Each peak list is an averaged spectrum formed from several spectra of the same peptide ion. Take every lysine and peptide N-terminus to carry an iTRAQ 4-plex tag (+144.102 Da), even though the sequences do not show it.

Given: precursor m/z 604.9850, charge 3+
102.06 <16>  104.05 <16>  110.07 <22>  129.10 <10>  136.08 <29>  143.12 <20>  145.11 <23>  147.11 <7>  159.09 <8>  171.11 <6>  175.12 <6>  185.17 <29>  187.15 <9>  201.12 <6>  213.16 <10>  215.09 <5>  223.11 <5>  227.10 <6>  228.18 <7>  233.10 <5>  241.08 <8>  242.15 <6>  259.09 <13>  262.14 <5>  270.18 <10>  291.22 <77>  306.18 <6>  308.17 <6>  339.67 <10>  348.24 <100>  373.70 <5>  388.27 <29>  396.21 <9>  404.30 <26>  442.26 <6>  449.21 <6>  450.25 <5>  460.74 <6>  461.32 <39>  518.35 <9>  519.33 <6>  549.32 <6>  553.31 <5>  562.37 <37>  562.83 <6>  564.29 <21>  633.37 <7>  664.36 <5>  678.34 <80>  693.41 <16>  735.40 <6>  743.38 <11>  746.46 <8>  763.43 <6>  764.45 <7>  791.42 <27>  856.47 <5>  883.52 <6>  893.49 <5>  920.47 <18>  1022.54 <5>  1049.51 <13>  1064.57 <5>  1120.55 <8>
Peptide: FGTNNIEEAMTLGK
Confidence: 99%
Elemental formula: C73[13C]6H129N19[15N]2O25S
Calculated monoisotopic mass: 1811.9331 Da
Intensity explained: 61%
Bond coverage: 11 of 13
Labelled peaks: 102.06 = imm(E); 104.05 = imm(M); 143.12 = int. LG-CO; 145.11 = intact tag; 171.11 = int. LG; 215.09 = int. MT-H2O; 233.10 = int. MT; 241.08 = int. EE-H2O; 259.09 = int. EE; 291.22 = y1; 348.24 = y2; 450.25 = b3; 461.32 = y3; 562.37 = y4; 564.29 = b4; 678.34 = b5; 693.41 = y5; 763.43 = a6; 764.45 = y6; 791.42 = b6; 893.49 = y7; 920.47 = b7; 1022.54 = y8; 1049.51 = b8; 1120.55 = b9

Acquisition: Sample from Plasmodium falciparum. Fragmentation mode: HCD.